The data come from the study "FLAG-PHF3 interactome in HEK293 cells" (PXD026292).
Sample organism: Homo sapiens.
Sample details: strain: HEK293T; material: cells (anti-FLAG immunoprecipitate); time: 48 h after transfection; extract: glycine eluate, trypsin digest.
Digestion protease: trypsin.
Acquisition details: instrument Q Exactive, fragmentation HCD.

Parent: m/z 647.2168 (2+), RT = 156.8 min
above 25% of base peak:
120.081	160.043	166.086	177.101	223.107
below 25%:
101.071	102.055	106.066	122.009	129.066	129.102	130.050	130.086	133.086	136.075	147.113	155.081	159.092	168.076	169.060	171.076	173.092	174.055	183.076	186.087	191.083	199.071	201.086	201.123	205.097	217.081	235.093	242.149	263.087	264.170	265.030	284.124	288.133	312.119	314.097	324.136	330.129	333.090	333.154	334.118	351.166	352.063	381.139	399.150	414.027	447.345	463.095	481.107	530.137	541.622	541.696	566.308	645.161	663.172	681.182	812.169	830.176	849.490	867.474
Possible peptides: {"EAESC(mmts)DC(mmts)LQGF": "99%"}
Error: +0.7 ppm | Backbone bonds with an ion: 7 of 10 | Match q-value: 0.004 | Precursor neutral mass: 1292.419 Da | Specificity: one end was not made by the enzyme | Order not shown by the fragments: E1-A2, S4-D6
Peaks accounted for: 101.071 imm Q, 102.055 a_1, 120.081 imm F, 166.086 y_1, 173.092 a_2, 183.076 b_2-H2O, 186.087 int QG, 199.071 int ES-H2O, 201.086 b_2, 205.097 y_2-H2O, 217.081 int ES, 223.107 y_2, 235.093 int C(mmts)L-CO, 242.149 int LQ, 263.087 int C(mmts)L, 265.030 int C(mmts)D, 312.119 b_3-H2O, 330.129 b_3, 333.154 y_3-H2O, 351.166 y_3, 352.063 int SC(mmts)D, 399.150 b_4-H2O, 414.027 int C(mmts)DC(mmts), 481.107 int ESC(mmts)D, 663.172 b_6-H2O, 681.182 b_6, 812.169 b_7-H2O, 830.176 b_7